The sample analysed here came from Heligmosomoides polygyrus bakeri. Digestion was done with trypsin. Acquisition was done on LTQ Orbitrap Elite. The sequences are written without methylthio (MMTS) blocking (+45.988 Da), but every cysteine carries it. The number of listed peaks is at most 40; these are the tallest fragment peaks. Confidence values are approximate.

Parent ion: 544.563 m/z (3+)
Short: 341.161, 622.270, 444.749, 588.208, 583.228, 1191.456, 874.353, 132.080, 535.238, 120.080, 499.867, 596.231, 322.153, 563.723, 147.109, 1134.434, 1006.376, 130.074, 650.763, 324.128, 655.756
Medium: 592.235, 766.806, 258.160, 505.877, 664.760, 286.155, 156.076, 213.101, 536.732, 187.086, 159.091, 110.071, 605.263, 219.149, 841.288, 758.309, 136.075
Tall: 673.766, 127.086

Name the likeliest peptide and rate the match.
VWYGDHDHSGHQGH (prob. 0.99)

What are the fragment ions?
y12++ at 673.77; y11++ at 592.24; y13++ at 766.81; a2 at 258.16; y12-H2O++ at 664.76; b2 at 286.16; y1 at 156.08; y2 at 213.10; W immonium at 159.09; H immonium at 110.07; Y immonium at 136.08; y3 at 341.16; y6 at 622.27; y11-H2O++ at 583.23; y8 at 874.35; y5 at 535.24; y10++ at 563.72; y3-NH3 at 324.13

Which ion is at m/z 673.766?
The peak at m/z 673.766 is y12++: the last 12 residues (YGDHDHSGHQGH), charge 2+.

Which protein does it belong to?
F-BAR domain-containing protein (HPBE_LOCUS9834, A0A3P7ZEG5), residues 391 to 404.

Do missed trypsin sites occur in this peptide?
No site was missed.